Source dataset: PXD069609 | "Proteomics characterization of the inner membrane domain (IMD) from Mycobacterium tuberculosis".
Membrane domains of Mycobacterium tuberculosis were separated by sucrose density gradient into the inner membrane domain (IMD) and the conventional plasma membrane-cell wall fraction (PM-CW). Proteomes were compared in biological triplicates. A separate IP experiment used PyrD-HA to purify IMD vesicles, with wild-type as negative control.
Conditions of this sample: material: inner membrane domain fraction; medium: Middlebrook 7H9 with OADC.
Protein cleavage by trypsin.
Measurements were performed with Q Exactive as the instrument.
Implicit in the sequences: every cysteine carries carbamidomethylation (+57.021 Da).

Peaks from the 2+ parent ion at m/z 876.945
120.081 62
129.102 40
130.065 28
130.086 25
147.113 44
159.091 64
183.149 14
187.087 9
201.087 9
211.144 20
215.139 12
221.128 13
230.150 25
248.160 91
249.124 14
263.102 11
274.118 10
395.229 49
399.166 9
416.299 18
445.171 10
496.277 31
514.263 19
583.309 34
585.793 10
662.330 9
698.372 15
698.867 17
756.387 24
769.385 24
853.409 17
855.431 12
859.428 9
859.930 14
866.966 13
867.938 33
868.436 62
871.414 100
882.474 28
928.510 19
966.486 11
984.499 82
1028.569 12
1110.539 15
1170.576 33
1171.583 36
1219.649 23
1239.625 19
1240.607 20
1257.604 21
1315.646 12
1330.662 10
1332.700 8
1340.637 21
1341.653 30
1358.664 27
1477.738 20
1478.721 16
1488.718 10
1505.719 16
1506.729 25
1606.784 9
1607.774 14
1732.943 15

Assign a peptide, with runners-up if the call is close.
  ELDRLEDIWSTFTK (confident)

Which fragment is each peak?
147.113 → y1
248.160 → y2
395.229 → y3
496.277 → y4
583.309 → y5
769.385 → y6
882.474 → y7
1239.625 → y10
698.372 → y11++
514.263 → b4
756.387 → b6
871.414 → b7
984.499 → b8
1170.576 → b9
585.793 → b9++
1257.604 → b10
1358.664 → b11
1505.719 → b12
1606.784 → b13
129.102 → y1-H2O
130.086 → y1-NH3
230.150 → y2-H2O
853.409 → b7-H2O
966.486 → b8-H2O
1340.637 → b11-H2O
1488.718 → b12-NH3
215.139 → a2
1330.662 → a11
1477.738 → a12
867.938 → prec-H2O++
868.436 → prec-NH3++
221.128 → internal TF-CO
249.124 → internal TF
274.118 → internal WS
120.081 → immonium F
159.091 → immonium W
698.867 → y11++ 13C
1171.583 → b9 13C
1341.653 → b11-H2O 13C
1478.721 → a12 13C
1506.729 → b12 13C
1607.774 → b13 13C

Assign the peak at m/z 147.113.
m/z 147.113 is due to y1, that is, the last residue (K), charge 1+.

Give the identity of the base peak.
m/z: 871.414 | Ion: b7 | Description: the first 7 residues (ELDRLED), charge 1+

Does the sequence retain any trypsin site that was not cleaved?
Cleavage did not occur after R4; the total is 1.